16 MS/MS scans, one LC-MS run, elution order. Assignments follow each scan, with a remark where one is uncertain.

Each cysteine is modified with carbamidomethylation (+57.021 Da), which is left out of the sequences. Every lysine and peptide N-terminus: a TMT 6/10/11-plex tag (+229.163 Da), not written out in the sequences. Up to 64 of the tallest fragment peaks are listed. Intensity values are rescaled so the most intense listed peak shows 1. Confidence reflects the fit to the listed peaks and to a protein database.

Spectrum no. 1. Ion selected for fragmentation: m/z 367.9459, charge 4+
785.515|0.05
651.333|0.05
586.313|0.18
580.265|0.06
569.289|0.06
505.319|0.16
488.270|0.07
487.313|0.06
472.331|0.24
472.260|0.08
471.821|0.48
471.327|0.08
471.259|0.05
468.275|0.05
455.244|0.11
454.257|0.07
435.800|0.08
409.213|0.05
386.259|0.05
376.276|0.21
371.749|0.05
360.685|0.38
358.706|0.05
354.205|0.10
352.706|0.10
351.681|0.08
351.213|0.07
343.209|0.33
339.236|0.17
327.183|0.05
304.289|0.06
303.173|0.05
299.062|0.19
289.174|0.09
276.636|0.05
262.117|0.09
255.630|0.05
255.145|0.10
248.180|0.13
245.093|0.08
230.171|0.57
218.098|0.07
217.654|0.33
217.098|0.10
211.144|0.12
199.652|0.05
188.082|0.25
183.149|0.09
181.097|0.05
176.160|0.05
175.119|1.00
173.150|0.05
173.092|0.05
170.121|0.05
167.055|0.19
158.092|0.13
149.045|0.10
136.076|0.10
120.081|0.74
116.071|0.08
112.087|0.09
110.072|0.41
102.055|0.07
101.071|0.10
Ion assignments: imm E = 102.055, imm H = 110.072, cleaved tag = 230.171, b3²⁺ = 303.173, a1 = 339.236, b4-H2O²⁺ = 351.681, b4²⁺ = 360.685, y1 = 376.276, b5²⁺ = 409.213, b2 = 468.275, y2-H2O = 487.313, y2 = 505.319
Top candidate: HTHDPM[+15.9949]EK (secure, 99%)
Calculated mass: 1467.7546 Da

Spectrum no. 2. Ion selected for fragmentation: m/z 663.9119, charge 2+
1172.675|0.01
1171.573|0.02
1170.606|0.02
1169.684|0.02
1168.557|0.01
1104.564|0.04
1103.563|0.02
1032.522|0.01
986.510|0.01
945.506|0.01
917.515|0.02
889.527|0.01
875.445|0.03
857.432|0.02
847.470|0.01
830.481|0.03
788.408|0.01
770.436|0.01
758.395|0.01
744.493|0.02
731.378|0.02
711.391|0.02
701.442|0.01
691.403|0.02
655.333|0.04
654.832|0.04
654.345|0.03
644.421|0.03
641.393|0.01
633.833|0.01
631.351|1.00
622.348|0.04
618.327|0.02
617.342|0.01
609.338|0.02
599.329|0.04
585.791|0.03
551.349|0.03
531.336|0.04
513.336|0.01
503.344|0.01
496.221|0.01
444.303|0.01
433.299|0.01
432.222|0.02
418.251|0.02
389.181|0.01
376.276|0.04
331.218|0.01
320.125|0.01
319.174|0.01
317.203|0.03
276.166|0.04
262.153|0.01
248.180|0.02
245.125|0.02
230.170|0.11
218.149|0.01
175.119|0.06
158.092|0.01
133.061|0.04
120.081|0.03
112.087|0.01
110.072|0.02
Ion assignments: imm H = 110.072, cleaved tag = 230.170, b1 = 331.218, y1 = 376.276, b2 = 444.303, y2 = 513.336, y3 = 641.393, y4 = 770.436
Top candidate: TLIEQHK (probable, 90%)
Calculated mass: 1325.8073 Da

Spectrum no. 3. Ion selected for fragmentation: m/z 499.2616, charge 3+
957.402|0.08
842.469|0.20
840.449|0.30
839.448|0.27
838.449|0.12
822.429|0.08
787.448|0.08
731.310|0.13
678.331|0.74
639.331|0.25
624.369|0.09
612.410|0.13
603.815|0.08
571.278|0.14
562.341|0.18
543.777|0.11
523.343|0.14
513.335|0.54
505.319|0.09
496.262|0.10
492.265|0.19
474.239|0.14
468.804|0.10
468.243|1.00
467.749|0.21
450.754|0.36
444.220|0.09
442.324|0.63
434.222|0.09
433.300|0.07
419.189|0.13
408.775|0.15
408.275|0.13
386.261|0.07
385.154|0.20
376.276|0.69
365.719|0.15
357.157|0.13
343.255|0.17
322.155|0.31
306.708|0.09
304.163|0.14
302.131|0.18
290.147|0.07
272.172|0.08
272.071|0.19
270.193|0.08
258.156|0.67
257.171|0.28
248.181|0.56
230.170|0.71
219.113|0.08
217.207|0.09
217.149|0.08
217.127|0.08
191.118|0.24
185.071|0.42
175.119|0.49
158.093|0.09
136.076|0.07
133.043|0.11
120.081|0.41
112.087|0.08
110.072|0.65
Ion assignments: imm H = 110.072, imm R-NH3 = 112.087, imm C(cam) = 133.043, y1-NH3 = 158.093, y1 = 175.119, cleaved tag = 230.170, b1 = 343.255, y3 = 434.222, b2 = 442.324, y4 = 571.278, y5 = 731.310, y7 = 957.402
Top candidate: LVPPECHCVR (secure, 99%)
Calculated mass: 1494.7638 Da

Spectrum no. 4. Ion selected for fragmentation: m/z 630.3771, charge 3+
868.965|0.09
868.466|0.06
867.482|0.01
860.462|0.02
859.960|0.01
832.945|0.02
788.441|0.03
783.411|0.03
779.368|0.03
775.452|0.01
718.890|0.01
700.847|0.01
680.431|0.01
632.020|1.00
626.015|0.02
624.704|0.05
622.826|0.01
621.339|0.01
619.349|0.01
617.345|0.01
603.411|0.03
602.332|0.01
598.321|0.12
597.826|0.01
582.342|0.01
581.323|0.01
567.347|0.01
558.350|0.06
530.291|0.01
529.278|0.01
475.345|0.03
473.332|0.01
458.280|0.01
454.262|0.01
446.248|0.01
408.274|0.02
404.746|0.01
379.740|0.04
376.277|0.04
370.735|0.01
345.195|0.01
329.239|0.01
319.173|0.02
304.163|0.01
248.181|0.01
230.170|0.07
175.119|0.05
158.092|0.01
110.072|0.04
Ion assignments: imm H = 110.072, cleaved tag = 230.170, y4²⁺ = 370.735, y1 = 376.277, b5²⁺ = 404.746, b2 = 454.262, y2 = 475.345, b3 = 567.347, parent-NH3³⁺ = 624.704, b4 = 680.431
Top candidate: SHLLQLNNHQVK (probable, 90%)
Calculated mass: 1888.1049 Da

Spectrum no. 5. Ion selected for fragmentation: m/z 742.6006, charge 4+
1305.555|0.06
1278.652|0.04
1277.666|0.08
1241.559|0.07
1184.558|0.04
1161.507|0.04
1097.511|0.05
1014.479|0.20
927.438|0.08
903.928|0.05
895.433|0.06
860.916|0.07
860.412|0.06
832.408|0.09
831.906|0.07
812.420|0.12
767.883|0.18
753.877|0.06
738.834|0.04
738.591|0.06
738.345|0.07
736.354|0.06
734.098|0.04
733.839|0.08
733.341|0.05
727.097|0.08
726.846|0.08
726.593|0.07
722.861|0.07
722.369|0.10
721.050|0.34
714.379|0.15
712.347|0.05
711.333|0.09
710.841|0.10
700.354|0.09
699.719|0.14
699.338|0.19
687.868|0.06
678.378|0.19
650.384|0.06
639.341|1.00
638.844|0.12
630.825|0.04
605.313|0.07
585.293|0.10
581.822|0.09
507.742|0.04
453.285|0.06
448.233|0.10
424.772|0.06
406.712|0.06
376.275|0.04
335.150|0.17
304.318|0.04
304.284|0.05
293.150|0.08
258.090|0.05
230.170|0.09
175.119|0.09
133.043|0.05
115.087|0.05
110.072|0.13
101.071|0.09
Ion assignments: imm Q = 101.071, imm H = 110.072, imm C(cam) = 133.043, y1 = 175.119, cleaved tag = 230.170, internal PC = 258.090, y4²⁺ = 293.150, y2 = 335.150, y6²⁺ = 406.712, b3²⁺ = 424.772, y3 = 448.233, b4²⁺ = 453.285, y8²⁺ = 507.742, b6²⁺ = 581.822, y4 = 585.293, b7-NH3²⁺ = 630.825, b7²⁺ = 639.341, b8²⁺ = 687.868, y5 = 699.338, parent-CH4SO⁴⁺ = 726.593, parent-CH4SO⁴⁺ 13C = 726.846, parent-CH4SO⁴⁺ 13C2 = 727.097, parent-NH3⁴⁺ = 738.345, parent-NH3⁴⁺ 13C = 738.591, b9²⁺ = 767.883, y6 = 812.420, b10²⁺ = 831.906, b10²⁺ 13C = 832.408, b11²⁺ = 860.412, b11²⁺ 13C = 860.916, b12-NH3²⁺ = 895.433, b12²⁺ = 903.928, y7 = 927.438, y8 = 1014.479, y9-CH4SO = 1097.511, y9 = 1161.507, y11-CH4SO = 1241.559, b7 = 1277.666, y11 = 1305.555
Top candidate: KFNGPCDPCQGSM[+15.9949]SDLNHICR (secure, 99%)
Calculated mass: 2966.3661 Da

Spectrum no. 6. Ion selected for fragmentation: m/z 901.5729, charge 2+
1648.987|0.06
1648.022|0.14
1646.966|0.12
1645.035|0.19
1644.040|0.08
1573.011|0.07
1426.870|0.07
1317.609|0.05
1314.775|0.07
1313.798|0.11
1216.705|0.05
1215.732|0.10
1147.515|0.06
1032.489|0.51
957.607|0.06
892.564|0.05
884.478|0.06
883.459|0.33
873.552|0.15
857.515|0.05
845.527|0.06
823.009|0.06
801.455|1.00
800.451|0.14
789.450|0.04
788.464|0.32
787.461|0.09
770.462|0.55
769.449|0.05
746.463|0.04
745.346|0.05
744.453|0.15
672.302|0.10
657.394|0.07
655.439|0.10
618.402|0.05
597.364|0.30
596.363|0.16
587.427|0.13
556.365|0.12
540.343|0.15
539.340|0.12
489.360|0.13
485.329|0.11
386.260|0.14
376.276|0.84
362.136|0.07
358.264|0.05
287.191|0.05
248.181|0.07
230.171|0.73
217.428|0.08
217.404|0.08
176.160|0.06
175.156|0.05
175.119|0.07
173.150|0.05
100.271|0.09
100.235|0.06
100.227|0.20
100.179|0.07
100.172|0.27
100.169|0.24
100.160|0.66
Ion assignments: cleaved tag = 230.171, y1-H2O = 358.264, y1 = 376.276, y2 = 489.360, b1 = 587.427, y3 = 618.402, b8²⁺ = 657.394, y4 = 746.463, y5 = 845.527, parent-H2O²⁺ = 892.564, b5 = 957.607, b8 = 1313.798, b9 = 1426.870
Top candidate: KAGIEVQEIK (secure, 99%)
Calculated mass: 1801.1282 Da
Apparently also in the isolation window: GVVAVDPTANCGSGLR/2 at m/z 901.48, with y1 = 175.119, b2 = 386.260, b3 = 485.329, b4 = 556.365, b5 = 655.439, b6 = 770.462, y10 = 1032.489, y11 = 1147.515

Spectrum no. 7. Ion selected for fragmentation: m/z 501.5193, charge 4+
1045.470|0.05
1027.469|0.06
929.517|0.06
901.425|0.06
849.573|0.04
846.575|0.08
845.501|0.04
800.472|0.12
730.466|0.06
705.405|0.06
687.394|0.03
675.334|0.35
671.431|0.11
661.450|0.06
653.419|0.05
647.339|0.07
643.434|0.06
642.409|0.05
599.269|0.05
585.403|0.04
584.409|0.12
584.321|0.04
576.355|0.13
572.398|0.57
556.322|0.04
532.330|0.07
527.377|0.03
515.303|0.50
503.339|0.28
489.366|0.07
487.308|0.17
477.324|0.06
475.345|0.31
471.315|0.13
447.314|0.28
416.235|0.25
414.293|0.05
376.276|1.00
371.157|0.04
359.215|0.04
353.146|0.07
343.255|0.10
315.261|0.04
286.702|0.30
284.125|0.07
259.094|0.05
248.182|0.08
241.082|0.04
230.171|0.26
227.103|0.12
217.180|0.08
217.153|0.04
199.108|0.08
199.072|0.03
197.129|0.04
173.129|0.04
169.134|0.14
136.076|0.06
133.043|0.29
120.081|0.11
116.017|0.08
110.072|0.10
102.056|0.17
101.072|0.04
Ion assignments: imm E = 102.056, imm C(cam) = 133.043, internal PV-CO = 169.134, internal PV = 197.129, internal PE-CO = 199.108, internal PE = 227.103, cleaved tag = 230.171, internal PEG = 284.125, y3²⁺ = 286.702, b1 = 359.215, internal PEGS = 371.157, y1 = 376.276, b2 = 416.235, y2 = 475.345, a3 = 487.308, b3 = 515.303, y3 = 572.398, internal PEGSID = 599.269, y4 = 643.434, a4 = 647.339, b4 = 675.334, y5 = 730.466, y6 = 845.501, b6 = 901.425, b8-H2O = 1027.469
Top candidate: EGVCPEGSIDSAPVK (secure, 99%)
Calculated mass: 2002.0447 Da
Apparently also in the isolation window: LQLSEEEAK/3 at m/z 502.29, with y2 = 447.314, b2 = 471.315, y3 = 576.355, b4 = 671.431, b5 = 800.472, b6 = 929.517

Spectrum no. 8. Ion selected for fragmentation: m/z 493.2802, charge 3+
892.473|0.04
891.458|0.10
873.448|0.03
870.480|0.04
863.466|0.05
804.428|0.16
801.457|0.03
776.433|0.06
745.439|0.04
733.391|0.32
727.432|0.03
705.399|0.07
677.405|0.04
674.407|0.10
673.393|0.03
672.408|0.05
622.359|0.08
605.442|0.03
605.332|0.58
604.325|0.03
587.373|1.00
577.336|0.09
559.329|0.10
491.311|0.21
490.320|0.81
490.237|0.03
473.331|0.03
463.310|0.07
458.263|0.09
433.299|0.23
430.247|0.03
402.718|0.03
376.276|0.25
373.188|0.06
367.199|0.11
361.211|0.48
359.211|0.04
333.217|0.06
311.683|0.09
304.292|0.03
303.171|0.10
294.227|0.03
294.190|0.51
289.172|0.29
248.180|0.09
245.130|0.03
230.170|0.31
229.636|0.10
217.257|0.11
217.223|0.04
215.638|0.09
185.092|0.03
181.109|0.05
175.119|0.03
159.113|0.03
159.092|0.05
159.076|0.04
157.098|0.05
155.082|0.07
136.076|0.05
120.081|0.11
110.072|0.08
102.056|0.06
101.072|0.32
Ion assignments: imm Q = 101.072, imm F = 120.081, internal PG = 155.082, internal SP-CO = 157.098, internal AS = 159.076, internal SP = 185.092, cleaved tag = 230.170, internal PF = 245.130, y4²⁺ = 294.190, a1 = 333.217, b1 = 361.211, internal PFQ = 373.188, y1 = 376.276, y2 = 433.299, b2 = 458.263, y3 = 490.320, a3 = 577.336, y4 = 587.373, b3 = 605.332, y5 = 674.407, a4 = 705.399, y6-H2O = 727.432, b4 = 733.391, y6 = 745.439, a5 = 776.433, b5 = 804.428, a6 = 863.466, b6-H2O = 873.448, b6 = 891.458
Top candidate: MPFQASPGGK (secure, 99%)
Calculated mass: 1476.8165 Da

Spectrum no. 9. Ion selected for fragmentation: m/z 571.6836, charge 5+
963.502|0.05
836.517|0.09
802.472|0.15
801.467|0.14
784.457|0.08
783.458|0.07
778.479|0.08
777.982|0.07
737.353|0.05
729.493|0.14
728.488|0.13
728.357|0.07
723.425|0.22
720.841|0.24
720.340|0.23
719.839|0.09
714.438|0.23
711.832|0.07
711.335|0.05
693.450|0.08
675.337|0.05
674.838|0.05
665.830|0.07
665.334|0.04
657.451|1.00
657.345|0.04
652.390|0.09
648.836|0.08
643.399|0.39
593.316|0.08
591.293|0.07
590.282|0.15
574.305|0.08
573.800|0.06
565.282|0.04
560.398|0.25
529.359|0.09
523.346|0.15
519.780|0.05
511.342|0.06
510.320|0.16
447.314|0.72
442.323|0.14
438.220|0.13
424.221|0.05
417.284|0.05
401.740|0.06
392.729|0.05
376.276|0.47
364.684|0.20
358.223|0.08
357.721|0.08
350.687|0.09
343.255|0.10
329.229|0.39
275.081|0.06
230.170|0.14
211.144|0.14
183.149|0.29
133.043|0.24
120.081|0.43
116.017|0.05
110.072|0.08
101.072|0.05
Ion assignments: imm Q = 101.072, imm H = 110.072, imm F = 120.081, imm C(cam) = 133.043, cleaved tag = 230.170, y1 = 376.276, y7²⁺ = 519.780, b3 = 590.282, y8²⁺ = 593.316, y9-NH3²⁺ = 648.836, y9²⁺ = 657.345, b4 = 737.353
Top candidate: ACEFAGFQCQIQFGPHNEQK (probable, 90%)
Calculated mass: 2853.3732 Da

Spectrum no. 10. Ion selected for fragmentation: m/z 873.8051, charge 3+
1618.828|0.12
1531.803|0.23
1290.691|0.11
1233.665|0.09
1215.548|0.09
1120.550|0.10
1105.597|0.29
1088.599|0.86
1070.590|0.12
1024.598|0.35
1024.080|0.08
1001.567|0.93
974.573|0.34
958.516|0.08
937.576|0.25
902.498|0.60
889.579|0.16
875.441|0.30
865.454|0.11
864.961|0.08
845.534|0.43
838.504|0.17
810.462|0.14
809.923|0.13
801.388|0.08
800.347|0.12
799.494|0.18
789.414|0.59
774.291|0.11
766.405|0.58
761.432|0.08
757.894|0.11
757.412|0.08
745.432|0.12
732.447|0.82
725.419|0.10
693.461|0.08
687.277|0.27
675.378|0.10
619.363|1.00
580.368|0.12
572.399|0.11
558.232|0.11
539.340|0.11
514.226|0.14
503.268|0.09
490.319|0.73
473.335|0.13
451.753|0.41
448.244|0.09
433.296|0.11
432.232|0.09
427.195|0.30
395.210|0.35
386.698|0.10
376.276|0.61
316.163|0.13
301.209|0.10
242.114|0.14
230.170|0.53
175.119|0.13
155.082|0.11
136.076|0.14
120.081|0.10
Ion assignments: internal PG = 155.082, cleaved tag = 230.170, internal SPG = 242.114, b1 = 301.209, y1 = 376.276, internal PGSGQ = 427.195, b2 = 448.244, y2 = 490.319, internal PGSGQM = 558.232, y3 = 619.363, b4 = 675.378, b5-CH4SO = 725.419, y4 = 732.447, y12-NH3²⁺ = 757.894, y12²⁺ = 766.405, b5 = 789.414, y13²⁺ = 809.923, b6-CH4SO = 838.504, y5 = 845.534, b6 = 902.498, y6 = 974.573, b7 = 1001.567, b8-CH4SO = 1024.598, b8-H2O = 1070.590, b8 = 1088.599, y8 = 1233.665, y9 = 1290.691, y12 = 1531.803, y13 = 1618.828
Top candidate: AM[+15.9949]LNNLVSPGSGQMELLENK (secure, 99%)
Calculated mass: 2618.3814 Da

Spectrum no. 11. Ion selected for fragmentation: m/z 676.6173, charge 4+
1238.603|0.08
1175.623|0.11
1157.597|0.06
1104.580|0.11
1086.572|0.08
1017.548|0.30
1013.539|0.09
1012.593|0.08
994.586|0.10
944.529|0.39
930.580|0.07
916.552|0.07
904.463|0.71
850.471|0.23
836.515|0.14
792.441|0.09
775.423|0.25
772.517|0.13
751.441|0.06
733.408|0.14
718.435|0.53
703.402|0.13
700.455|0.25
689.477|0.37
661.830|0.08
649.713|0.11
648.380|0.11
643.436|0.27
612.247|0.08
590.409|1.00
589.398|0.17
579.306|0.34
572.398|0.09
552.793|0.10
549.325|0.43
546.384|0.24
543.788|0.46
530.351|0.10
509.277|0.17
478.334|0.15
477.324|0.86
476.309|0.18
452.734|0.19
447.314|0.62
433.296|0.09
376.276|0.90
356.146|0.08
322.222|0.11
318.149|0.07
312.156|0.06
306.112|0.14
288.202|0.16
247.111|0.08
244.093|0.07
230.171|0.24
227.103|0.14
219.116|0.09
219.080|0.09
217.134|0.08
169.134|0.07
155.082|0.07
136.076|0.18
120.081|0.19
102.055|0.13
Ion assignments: imm E = 102.055, imm F = 120.081, cleaved tag = 230.171, y4²⁺ = 322.222, internal EPE = 356.146, y1 = 376.276, y2 = 447.314, b2 = 476.309, y3 = 546.384, b3 = 589.398, y4 = 643.436, y5 = 700.455, b4 = 718.435, b6 = 944.529, y8-H2O = 994.586, y8 = 1012.593
Top candidate: FVLEPEPFSGASNSPSQGPVAK (probable, 90%)
Calculated mass: 2702.4321 Da

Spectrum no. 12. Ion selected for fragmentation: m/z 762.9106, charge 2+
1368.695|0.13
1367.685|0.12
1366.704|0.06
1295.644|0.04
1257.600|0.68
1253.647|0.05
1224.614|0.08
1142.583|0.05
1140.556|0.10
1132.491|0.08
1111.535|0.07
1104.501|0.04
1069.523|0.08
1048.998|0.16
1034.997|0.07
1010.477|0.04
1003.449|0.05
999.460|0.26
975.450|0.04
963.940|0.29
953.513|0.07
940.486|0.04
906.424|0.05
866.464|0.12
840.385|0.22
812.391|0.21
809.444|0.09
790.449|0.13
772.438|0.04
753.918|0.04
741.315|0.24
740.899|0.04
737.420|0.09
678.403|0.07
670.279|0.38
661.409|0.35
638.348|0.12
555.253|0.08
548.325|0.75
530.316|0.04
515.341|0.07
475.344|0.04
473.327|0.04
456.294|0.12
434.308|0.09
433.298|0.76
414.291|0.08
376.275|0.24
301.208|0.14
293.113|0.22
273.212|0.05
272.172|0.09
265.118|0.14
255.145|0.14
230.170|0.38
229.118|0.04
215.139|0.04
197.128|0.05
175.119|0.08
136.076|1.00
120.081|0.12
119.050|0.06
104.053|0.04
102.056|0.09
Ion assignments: imm E = 102.056, imm M = 104.053, imm Y = 136.076, y1 = 175.119, cleaved tag = 230.170, y2-NH3 = 255.145, y2 = 272.172, a1 = 273.212, b1 = 301.208, b2 = 414.291, y4 = 456.294, b3 = 515.341, b4 = 678.403, b5 = 809.444, b6 = 940.486, y8 = 1010.477, b7 = 1069.523, y9 = 1111.535, b8 = 1140.556, y10 = 1224.614, b9 = 1253.647
Top candidate: ALTYMMEALPR (secure, 99%)
Calculated mass: 1523.8043 Da
Apparently also in the isolation window: GFGFVEFEDPRDADDAVYELDGK/4 at m/z 763.13, with y1 = 376.275, y2 = 433.298, y3 = 548.325, b4 = 638.348, y4 = 661.409, b5 = 737.420, y5 = 790.449, b6 = 866.464, y6 = 953.513, b9 = 1257.600

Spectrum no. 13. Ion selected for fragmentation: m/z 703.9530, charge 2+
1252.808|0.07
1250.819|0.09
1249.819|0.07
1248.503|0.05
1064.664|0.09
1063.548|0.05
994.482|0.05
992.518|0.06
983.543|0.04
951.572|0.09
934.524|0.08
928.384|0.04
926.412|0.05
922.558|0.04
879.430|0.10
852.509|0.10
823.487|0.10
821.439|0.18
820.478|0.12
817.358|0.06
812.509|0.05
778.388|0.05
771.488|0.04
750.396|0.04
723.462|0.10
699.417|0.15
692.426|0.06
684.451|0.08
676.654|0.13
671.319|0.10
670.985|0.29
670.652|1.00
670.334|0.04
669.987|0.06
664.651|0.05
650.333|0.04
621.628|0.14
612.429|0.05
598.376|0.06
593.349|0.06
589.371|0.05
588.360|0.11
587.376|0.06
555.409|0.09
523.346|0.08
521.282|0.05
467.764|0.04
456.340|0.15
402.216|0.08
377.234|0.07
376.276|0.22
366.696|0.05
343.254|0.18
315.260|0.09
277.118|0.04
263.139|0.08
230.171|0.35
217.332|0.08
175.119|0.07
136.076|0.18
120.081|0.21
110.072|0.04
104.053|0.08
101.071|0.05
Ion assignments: imm F = 120.081, cleaved tag = 230.171, a1 = 315.260, b1 = 343.254, y1 = 376.276, b2 = 456.340, y2 = 523.346, b3 = 555.409, b4 = 684.451, y4 = 723.462, b5 = 771.488, y5 = 852.509, y6 = 951.572, y7 = 1064.664
Top candidate: LLVESLFK (secure, 99%)
Calculated mass: 1405.8950 Da
Apparently also in the isolation window: VAPTPAGVFIDIPISNIR/3 at m/z 703.75, with y1 = 175.119, b4 = 598.376, y6 = 699.417, b7 = 823.487, b8 = 922.558

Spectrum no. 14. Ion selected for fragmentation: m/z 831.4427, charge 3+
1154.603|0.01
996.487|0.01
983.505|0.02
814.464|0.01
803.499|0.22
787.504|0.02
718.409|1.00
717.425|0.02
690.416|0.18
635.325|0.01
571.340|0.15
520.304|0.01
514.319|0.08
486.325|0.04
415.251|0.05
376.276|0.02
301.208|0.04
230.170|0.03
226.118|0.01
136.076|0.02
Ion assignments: imm Y = 136.076, cleaved tag = 230.170, y1 = 376.276, b6 = 983.505, y7 = 1154.603
Top candidate: TQVFYDILEPQNYEFK (uncertain, 60%)

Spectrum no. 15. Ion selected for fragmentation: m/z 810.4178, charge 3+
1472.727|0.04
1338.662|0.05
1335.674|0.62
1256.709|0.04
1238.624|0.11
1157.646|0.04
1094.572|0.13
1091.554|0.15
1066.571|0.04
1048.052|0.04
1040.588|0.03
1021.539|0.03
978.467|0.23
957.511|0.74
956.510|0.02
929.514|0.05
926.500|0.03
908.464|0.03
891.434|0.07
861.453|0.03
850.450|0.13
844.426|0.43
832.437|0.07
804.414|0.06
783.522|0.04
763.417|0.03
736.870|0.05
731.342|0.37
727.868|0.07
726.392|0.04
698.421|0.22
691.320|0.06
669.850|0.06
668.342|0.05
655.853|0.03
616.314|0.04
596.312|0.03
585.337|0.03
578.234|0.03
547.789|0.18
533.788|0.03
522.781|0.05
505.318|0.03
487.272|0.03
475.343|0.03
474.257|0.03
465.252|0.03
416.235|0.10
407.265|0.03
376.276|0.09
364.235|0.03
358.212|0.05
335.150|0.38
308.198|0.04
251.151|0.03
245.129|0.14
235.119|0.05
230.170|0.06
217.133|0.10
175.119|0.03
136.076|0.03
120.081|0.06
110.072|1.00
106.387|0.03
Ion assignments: imm H = 110.072, imm F = 120.081, y1 = 175.119, internal PF-CO = 217.133, cleaved tag = 230.170, internal HP = 235.119, internal PF = 245.129, internal LH = 251.151, y2 = 335.150, internal PFL = 358.212, internal LLH = 364.235, b2 = 416.235, b3 = 487.272, b8²⁺ = 547.789, y4 = 578.234, b9²⁺ = 596.312, b4 = 616.314, y11²⁺ = 668.342, b10²⁺ = 669.850, y5 = 691.320, b11²⁺ = 726.392, y12-H2O²⁺ = 727.868, b5 = 731.342, y12²⁺ = 736.870, b6 = 844.426, y7 = 891.434, b15²⁺ = 926.500, a7 = 929.514, b7 = 957.511, y8 = 978.467, b17²⁺ = 1048.052, a8 = 1066.571, y9 = 1091.554, b8 = 1094.572, y10 = 1238.624, y11 = 1335.674, y12 = 1472.727
Top candidate: ADAEDLLHPFLSSILQDCR (secure, 99%)
Calculated mass: 2428.2260 Da

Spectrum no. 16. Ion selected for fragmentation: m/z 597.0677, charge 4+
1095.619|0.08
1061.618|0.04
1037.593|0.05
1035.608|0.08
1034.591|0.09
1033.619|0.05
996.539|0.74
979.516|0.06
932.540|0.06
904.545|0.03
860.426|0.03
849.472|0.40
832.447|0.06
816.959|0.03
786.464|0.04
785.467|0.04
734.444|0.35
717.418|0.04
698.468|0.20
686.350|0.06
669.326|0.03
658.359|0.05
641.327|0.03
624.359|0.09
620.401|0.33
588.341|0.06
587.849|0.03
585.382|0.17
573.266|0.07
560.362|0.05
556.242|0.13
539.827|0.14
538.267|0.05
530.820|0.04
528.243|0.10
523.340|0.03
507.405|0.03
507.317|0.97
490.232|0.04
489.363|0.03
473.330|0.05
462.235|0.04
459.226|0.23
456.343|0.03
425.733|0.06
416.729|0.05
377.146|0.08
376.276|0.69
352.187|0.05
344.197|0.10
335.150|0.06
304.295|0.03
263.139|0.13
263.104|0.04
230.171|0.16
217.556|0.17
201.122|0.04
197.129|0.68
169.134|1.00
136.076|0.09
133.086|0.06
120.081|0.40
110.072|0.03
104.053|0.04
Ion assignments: imm M = 104.053, imm F = 120.081, cleaved tag = 230.171, y1 = 376.276, y5-H2O²⁺ = 416.729, y5²⁺ = 425.733, b2 = 456.343, y3-CH4SO = 560.362, b3 = 585.382, y3 = 624.359, b4 = 698.468, y5-CH4SO = 786.464, y5-H2O = 832.447, a7 = 1033.619, b7 = 1061.618
Top candidate: LLELFTDLSCNPETM[+15.9949]K (probable, 90%)
Calculated mass: 2384.2373 Da

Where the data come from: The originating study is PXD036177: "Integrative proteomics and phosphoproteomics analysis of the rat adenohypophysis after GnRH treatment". Sample: Rattus norvegicus. Conditions of this sample: material: adenohypophysis; multiplexed conditions: negative control and GnRH (gonadorelin) treated. Peptides were produced with trypsin as the protease. Tandem mass spectra were obtained on Q Exactive HF by means of HCD fragmentation.